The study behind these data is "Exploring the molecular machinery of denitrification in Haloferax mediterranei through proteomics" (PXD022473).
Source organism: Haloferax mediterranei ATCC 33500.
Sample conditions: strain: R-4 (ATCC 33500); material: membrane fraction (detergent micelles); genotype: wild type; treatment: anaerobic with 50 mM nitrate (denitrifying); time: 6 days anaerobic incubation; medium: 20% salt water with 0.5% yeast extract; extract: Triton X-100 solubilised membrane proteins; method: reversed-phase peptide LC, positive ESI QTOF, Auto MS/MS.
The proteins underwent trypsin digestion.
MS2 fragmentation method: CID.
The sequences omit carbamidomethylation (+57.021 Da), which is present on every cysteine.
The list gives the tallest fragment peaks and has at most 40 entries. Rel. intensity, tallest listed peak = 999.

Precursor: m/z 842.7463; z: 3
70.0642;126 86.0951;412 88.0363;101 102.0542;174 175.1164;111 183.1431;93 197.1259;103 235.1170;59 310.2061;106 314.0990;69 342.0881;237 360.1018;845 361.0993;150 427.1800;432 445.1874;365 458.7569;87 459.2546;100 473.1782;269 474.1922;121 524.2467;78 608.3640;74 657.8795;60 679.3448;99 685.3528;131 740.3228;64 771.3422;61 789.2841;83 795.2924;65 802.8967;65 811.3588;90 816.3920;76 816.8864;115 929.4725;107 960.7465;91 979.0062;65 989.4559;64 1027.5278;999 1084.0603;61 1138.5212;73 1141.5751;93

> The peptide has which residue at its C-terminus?
The residue is arginine (R).

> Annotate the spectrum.
y1 +R 175.12
y4 +YAD 524.25
y6 +TD 740.32
y7 +A 811.36
y10 +VDL 1138.52
y14 2+ 816.39
y16 2+ +LI 929.47
y17 2+ +V 979.01
y18 2+ +P 1027.53
y19 2+ +I 1084.06
y20 2+ +D 1141.58
b3 +EDD 360.10
b3-H2O 342.09
a1 102.05
imm P 70.06
imm L/I 86.10
y14 2+ 13C 816.89

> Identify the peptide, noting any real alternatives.
EDDIPVLINIHEVDLATDYADR, 99%

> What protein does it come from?
Phosphonate ABC transporter ATP-binding protein (phnC2, I3R6I6), residues 194 to 215.

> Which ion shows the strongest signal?
What appears at m/z 1027.5278 is y18 2+, namely the last 18 residues (PVLINIHEVDLATDYADR), charge 2+.

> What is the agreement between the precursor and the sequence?
Taking 842.7501 as the calculated m/z, the error equals -4.5 ppm.